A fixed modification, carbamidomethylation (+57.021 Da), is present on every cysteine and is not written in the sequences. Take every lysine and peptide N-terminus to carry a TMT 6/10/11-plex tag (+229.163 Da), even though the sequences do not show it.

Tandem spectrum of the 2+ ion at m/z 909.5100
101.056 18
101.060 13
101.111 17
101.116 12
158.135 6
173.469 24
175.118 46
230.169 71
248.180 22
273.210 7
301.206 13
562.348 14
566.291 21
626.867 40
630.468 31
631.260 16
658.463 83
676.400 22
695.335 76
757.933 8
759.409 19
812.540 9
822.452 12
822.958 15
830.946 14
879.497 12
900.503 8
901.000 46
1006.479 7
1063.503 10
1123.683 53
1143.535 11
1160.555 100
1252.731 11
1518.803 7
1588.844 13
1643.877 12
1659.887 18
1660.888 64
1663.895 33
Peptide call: AKPGPVDEVYER [0.99]
Modified residues: only the fixed ones; Mass error: -1.9 ppm; Backbone bonds with an ion: 9 of 11; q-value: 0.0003; Protein: Alpha-keto ester reductase-like protein (CTHT_0006030, G0RYA8); Protein's organism: Chaetomium thermophilum; Precursor neutral mass: 1817.005 Da; Order taken from the database: P5-D7
Marked peaks: 1160.555 is y(10) | 658.463 is b(2) | 695.335 is y(5) | 230.169 is whole tag | 1123.683 is b(7) | 175.118 is y(1) | 901.000 is prec-17^2 | 626.867 is b(8)^2 | 630.468 is a(2) | 676.400 is b(9)^2 | 566.291 is y(4) | 759.409 is y(11)^2 | 822.958 is b(11)^2 iso1 | 562.348 is b(7)^2 | 301.206 is b(1) | 822.452 is b(11)^2 | 1252.731 is b(8) | 1143.535 is y(10)-17 | 1063.503 is y(9) | 812.540 is b(4) | 757.933 is b(10)^2 | 900.503 is prec-18^2 | 1006.479 is y(8) | 273.210 is a(1)

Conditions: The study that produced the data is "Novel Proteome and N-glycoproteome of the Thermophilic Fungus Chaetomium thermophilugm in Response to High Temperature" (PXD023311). The biological source of the sample is Thermochaetoides thermophila. Recorded for this sample: strain: CGMCC 3.17990; material: mycelium; medium: CCM medium; time: 3 days growth; temperature: 30, 50 and 55 °C mixed in one TMT set; fraction: 11. Digestion: trypsin. Instrument used: Q Exactive Plus. Fragmentation used: HCD.